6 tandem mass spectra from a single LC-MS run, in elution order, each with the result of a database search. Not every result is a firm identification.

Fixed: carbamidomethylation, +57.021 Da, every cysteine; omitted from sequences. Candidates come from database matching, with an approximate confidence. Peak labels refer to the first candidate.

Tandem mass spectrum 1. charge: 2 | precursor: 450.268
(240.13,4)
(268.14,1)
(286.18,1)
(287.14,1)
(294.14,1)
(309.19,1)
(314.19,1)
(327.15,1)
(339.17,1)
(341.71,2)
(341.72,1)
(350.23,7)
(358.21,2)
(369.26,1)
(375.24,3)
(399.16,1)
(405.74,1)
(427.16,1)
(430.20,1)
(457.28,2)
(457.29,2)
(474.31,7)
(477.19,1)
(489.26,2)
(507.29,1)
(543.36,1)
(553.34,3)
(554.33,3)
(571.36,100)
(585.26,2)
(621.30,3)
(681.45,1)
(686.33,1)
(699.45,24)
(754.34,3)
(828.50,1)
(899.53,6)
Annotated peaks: {"y3 +LSR": 375.24, "y4 +V": 474.31, "y5 +P": 571.36, "y5(2+)": 286.18, "y6 +K": 699.45, "y6(2+)": 350.23, "y7 +E": 828.50, "y3-17": 358.21, "y4-17": 457.28, "y5-18": 553.34, "y5-17": 554.33, "y6-18": 681.45, "y6-17(2+)": 341.72, "y7-18(2+)": 405.74, "b5-18": 507.29, "p": 899.53}
What it could be:
  AEKPVLSR | 99%

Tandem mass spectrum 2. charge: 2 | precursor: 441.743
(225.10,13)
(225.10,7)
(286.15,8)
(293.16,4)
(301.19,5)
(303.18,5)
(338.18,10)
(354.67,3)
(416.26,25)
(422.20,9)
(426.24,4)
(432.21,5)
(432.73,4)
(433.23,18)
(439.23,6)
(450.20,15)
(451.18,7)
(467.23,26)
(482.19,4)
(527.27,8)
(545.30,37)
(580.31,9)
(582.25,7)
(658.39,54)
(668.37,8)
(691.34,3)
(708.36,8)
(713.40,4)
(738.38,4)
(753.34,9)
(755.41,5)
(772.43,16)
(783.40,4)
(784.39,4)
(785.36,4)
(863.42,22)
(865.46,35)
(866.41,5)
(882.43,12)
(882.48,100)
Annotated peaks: no ion series assigned
What it could be: no reliable match

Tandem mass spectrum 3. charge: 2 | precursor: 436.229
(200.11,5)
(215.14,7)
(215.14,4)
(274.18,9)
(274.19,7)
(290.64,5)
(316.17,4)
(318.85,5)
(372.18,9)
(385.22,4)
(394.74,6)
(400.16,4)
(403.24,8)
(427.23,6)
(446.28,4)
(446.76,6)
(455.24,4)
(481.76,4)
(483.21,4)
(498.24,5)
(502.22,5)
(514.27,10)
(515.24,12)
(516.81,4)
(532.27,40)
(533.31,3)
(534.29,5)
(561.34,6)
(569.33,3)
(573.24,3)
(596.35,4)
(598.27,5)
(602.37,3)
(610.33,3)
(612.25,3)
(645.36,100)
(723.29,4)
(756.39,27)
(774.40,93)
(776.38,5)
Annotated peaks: {"y2 +VR": 274.19, "y3 +E": 403.24, "y4 +E": 532.27, "y5 +L": 645.36, "y6 +E": 774.40, "b5": 598.27, "y3-18": 385.22, "y4-18": 514.27, "y4-17": 515.24, "y6-18": 756.39, "p-18(2+)": 427.23, "int. ELE": 372.18}
What it could be:
  PELEEVR | 99%

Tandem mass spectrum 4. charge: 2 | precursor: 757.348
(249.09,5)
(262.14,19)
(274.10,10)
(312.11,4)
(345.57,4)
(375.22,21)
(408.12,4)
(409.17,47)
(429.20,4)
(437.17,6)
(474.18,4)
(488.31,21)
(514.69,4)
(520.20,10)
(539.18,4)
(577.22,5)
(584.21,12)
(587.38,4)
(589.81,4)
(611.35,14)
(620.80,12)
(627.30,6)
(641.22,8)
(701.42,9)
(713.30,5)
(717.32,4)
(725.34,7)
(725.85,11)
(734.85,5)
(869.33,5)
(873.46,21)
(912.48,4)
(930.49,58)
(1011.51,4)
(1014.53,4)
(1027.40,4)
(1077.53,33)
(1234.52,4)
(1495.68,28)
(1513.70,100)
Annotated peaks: {"y2 +DK": 262.14, "y3 +L": 375.22, "y4 +L": 488.31, "y5 +V": 587.38, "y6 +N": 701.42, "y8 +N(+0.98)G": 873.46, "y9 +G": 930.49, "y10 +M(+15.99)": 1077.53, "y11(2+) +Y": 620.80, "b3 +ASD": 274.10, "b4 +Y": 437.17, "b5 +M(+15.99)": 584.21, "b6 +G": 641.22, "y9-18": 912.48, "b5-64": 520.20, "b12-18": 1234.52, "a4": 409.17, "p-64(2+)": 725.34, "p": 1513.70, "p-64(2+)+i": 725.85}
What it could be:
  ASDYM(+15.99)GN(+0.98)GNVLLDK | 90%

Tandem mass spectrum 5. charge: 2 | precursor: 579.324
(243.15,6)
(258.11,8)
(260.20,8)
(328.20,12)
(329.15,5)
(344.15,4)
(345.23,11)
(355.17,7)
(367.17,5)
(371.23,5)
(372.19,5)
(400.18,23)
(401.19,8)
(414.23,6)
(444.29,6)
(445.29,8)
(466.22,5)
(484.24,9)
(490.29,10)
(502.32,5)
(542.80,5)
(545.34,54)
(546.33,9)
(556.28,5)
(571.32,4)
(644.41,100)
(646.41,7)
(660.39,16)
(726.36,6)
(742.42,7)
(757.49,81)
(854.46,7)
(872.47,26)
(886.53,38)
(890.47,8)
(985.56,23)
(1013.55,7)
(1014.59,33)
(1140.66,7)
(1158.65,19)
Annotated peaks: {"y2 +LK": 260.20, "y4 +TE": 490.29, "y6 +GI": 660.39, "y8 +ET(-18.01)": 872.47, "y9 +I": 985.56, "y3-18": 371.23, "y8-18": 854.46}
What it could be:
  TAIET(-18.01)GITELK | 65%
  TAIE(-18.01)TGITELK | 25%

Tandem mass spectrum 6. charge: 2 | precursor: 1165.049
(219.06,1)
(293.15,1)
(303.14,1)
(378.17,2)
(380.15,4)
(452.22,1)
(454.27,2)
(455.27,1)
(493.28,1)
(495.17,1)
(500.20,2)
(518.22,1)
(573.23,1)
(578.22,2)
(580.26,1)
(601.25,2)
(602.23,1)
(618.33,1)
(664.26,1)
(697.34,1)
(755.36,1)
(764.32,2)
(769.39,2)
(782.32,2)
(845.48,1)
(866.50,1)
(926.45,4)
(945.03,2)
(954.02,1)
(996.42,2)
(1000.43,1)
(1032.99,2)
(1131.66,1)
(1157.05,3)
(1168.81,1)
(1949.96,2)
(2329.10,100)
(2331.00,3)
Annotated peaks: {"y4": 454.27, "y18": 1949.96, "y19(2+) +D": 1032.99, "b3 +TYD": 380.15, "b5 +VT": 580.26, "b7 +N(+0.98)S": 782.32, "b9 +VD": 996.42, "b7-18": 764.32, "p": 2329.10}
What it could be:
  TYDVTN(+0.98)SVDAPYASINYHIGK | 80%
  anything else | 20%

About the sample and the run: The sample was prepared from Caulobacter vibrioides NA1000. Experimental condition: strain: NA1000; material: whole cells. Digestion of the proteins employed trypsin. Recorded on timsTOF Pro.